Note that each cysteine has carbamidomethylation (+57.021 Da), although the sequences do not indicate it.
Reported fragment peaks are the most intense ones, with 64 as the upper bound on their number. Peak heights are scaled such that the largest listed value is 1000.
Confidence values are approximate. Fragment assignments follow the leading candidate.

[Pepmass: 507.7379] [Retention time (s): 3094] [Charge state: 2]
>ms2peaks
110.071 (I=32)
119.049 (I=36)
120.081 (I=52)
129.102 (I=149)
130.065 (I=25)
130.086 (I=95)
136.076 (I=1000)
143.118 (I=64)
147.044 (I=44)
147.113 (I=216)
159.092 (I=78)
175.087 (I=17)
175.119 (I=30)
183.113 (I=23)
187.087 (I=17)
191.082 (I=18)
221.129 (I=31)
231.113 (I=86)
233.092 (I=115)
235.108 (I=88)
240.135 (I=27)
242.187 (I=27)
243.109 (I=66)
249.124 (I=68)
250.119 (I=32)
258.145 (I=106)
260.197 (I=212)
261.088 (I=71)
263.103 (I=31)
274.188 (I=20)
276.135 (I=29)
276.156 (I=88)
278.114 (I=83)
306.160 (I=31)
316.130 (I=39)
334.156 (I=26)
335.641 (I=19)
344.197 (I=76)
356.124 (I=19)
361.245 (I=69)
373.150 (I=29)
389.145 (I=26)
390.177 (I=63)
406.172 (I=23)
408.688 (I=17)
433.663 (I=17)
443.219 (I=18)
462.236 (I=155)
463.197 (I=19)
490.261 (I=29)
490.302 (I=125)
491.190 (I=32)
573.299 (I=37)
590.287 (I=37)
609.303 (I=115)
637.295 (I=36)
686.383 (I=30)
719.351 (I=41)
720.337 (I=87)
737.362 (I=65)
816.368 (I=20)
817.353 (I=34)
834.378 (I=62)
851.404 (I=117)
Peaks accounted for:
imm. F: 120.081
y1-H2O+: 129.102
y1-NH3+: 130.086
imm. Y: 136.076
y1+: 147.113
imm. W: 159.092
NQ internal: 243.109
a2+: 250.119
y2-H2O+: 258.145
b2-NH3+: 261.088
QF internal: 276.135
y2+: 276.156
b2+: 278.114
FW-CO internal: 306.160
WE internal: 316.130
FW internal: 334.156
b3-NH3+: 389.145
NQF internal: 390.177
b3+: 406.172
y3+: 462.236
FWE internal: 463.197
y4+: 609.303
y5-H2O+: 719.351
y5-NH3+: 720.337
y5+: 737.362
y6-NH3+: 834.378
y6+: 851.404
Possible identities:
1. YNQFWEK 0.99
Chemical formula: C49H63N11O13
Monoisotopic mass: 1013.4607 Da
Error: +0.6 ppm
Intensity explained: 64%
Backbone bonds with an ion: 6 of 6
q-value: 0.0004
Precursor neutral mass: 1013.461 Da
Residues whose order the peaks leave open: none

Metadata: Sample species: Dehalobacter restrictus. Digestion enzyme: trypsin. Instrument and fragmentation method: Orbitrap Exploris 480, HCD.